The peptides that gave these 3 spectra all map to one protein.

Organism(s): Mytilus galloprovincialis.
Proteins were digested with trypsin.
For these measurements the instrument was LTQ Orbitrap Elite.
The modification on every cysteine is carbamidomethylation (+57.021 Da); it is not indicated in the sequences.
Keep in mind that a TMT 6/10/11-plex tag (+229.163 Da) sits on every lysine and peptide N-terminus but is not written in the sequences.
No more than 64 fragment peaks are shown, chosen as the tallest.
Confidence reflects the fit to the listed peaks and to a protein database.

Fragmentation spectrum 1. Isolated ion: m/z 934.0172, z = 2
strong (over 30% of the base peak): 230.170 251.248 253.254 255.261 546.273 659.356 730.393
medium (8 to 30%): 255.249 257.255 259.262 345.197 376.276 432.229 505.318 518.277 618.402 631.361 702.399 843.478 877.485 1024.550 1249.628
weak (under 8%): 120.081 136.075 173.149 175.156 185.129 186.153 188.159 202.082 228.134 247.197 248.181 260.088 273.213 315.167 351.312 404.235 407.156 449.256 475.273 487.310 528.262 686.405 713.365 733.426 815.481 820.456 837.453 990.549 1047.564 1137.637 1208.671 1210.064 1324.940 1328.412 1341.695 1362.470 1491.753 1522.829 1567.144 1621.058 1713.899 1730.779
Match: DSNLALFGSDIEK - high
Interpreted peaks: 730.393 (b5); 230.170 (whole tag); 546.273 (b3); 659.356 (b4); 631.361 (a4); 843.478 (b6); 376.276 (y1); 345.197 (b1); 618.402 (y3); 518.277 (a3); 702.399 (a5); 432.229 (b2); 877.485 (y6); 1024.550 (y7); 505.318 (y2); 1249.628 (b10); 990.549 (b7); 404.235 (a2); 1137.637 (y8); 1208.671 (y9); 120.081 (immonium F); 733.426 (y4); 407.156 (int. FGSD); 815.481 (a6); 315.167 (int. SNL); 1491.753 (b12); 713.365 (b5-NH3); 260.088 (int. GSD); 820.456 (y5); 528.262 (b3-H2O); 1522.829 (y12); 487.310 (y2-H2O); 1047.564 (b8)

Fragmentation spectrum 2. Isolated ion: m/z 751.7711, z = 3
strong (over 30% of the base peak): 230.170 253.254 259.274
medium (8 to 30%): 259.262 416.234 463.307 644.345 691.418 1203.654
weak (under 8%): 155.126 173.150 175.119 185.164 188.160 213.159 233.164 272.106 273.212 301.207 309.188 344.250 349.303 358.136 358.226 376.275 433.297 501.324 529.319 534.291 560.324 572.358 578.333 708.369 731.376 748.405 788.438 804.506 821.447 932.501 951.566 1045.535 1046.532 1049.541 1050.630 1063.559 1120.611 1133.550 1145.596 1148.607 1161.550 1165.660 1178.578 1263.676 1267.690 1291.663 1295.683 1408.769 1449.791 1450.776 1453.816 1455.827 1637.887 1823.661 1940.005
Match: ADLDSKDVFILDSK - high
Interpreted peaks: 230.170 (whole tag); 463.307 (y2); 416.234 (b2); 644.345 (b4); 691.418 (y4); 1203.654 (b7); 578.333 (y3); 951.566 (y6); 376.275 (y1); 1449.791 (b9); 804.506 (y5); 1050.630 (y7); 301.207 (b1); 273.212 (a1); 529.319 (b3); 1165.660 (y8); 731.376 (b5); 560.324 (y3-H2O); 572.358 (int. KDV); 501.324 (a3)

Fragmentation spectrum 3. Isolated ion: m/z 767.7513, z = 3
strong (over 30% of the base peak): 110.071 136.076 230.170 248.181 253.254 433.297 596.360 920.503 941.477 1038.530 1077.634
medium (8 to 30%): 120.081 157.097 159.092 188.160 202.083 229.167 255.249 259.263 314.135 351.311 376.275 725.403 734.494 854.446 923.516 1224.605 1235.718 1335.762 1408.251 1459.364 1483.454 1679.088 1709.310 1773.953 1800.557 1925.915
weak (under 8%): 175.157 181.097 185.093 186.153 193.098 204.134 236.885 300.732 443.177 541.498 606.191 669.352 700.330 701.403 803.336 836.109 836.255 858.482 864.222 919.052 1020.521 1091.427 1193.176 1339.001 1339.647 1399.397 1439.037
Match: FKVEDWPSEEYGK - high
Interpreted peaks: 230.170 (whole tag); 1077.634 (b5); 1038.530 (y7); 941.477 (y6); 433.297 (y2); 136.076 (immonium Y); 596.360 (y3); 1224.605 (y8); 725.403 (y4); 120.081 (immonium F); 376.275 (y1); 159.092 (immonium W); 734.494 (b2); 157.097 (int. PS-CO); 854.446 (y5); 314.135 (int. PSE); 1339.647 (y9); 185.093 (int. PS); 1020.521 (y7-H2O); 443.177 (int. PSEE); 701.403 (int. KVED)

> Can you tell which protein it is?
Actin-modulator (MGAL_10B002664, A0A8B6D0L8).

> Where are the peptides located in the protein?
DSNLALFGSDIEK (14-26), FKVEDWPSEEYGK (56-68), ADLDSKDVFILDSK (299-312).

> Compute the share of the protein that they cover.
Of 367 residues, they cover 40 (11%).